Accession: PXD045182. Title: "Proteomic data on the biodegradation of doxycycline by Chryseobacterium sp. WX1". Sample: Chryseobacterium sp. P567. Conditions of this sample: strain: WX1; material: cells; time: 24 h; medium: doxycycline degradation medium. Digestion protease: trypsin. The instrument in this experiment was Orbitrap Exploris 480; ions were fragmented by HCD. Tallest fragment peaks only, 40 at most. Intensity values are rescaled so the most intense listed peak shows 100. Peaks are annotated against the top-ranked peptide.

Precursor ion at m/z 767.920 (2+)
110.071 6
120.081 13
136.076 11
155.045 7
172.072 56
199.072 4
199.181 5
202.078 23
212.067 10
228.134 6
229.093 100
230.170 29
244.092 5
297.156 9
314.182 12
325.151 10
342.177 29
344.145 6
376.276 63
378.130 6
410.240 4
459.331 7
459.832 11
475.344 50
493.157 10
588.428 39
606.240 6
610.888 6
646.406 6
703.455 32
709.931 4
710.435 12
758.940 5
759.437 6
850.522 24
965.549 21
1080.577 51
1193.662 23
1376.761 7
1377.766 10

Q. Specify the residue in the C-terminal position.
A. That is lysine (K).

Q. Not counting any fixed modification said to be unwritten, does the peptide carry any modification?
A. Yes. The peptide carries the following: a TMT 6/10/11-plex tag on K12.

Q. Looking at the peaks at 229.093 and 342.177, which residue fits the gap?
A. Peak-to-peak difference 113.084; matches leucine or isoleucine (L/I), residue mass 113.084.

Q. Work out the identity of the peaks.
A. 376.276 -> y1 +K[TMT6plex], 475.344 -> y2 +V, 588.428 -> y3 +I, 703.455 -> y4 +D, 850.522 -> y5 +F, 965.549 -> y6 +D, 1080.577 -> y7 +D, 1193.662 -> y8 +I, 172.072 -> b2 +NG, 229.093 -> b3 +G, 342.177 -> b4 +L, 155.045 -> b2-NH3, 212.067 -> b3-NH3, 325.151 -> b4-NH3, 314.182 -> a4, 228.134 -> internal GGL, 344.145 -> internal IDD, 378.130 -> internal DDF, 493.157 -> internal DDFD, 120.081 -> immonium F, 230.170 -> tag ion

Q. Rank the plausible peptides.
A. NGGLIDDFDIVK[TMT6plex]
Confidence: 0.99

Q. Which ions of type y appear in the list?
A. y1, y2, y3, y4, y5, y6, y7 and y8.

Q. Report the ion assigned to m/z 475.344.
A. The peak at m/z 475.344 belongs to y2, i.e. the last 2 residues (VK), charge 1+.